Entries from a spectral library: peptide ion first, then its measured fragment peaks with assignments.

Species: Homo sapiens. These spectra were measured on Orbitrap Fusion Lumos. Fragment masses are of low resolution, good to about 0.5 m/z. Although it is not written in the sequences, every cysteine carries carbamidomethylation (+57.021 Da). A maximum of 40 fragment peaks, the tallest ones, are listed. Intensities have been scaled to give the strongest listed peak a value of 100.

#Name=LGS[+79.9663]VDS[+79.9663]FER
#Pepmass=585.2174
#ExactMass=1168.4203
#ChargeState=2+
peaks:
141.1 [25.7%]
143.1 [12.1%] (a2)
169.1 [13.9%]
171.0 [25.0%] (b2)
175.2 [22.5%] (y1)
240.0 [28.2%] (b3-98)
310.1 [16.0%] (a3)
311.2 [23.7%]
338.2 [12.5%] (b3)
339.3 [16.4%] (b4-98)
402.2 [44.5%]
430.8 [23.5%]
439.3 [14.1%]
451.3 [28.7%] (y3)
456.3 [14.3%]
470.3 [11.8%]
479.7 [29.1%] (y8-98^2)
487.3 [42.9%]
491.8 [46.3%]
496.3 [13.9%]
505.6 [12.9%]
514.1 [41.7%]
520.3 [23.8%] (y4-98)
527.7 [21.3%]
536.3 [72.4%] (precursor-98^2)
557.4 [14.0%]
567.3 [31.8%]
618.4 [16.4%] (y4)
635.3 [100.0%] (y5-98)
648.4 [17.5%]
660.5 [16.5%]
733.3 [24.3%] (y5)
734.4 [24.6%] (y6-98)
803.4 [24.4%]
830.5 [15.6%]
844.6 [19.2%]
860.5 [71.3%]
901.5 [26.3%] (y7-98)
931.6 [13.0%]
958.5 [50.6%] (y8-98)
$$$$
Confidence: 0.99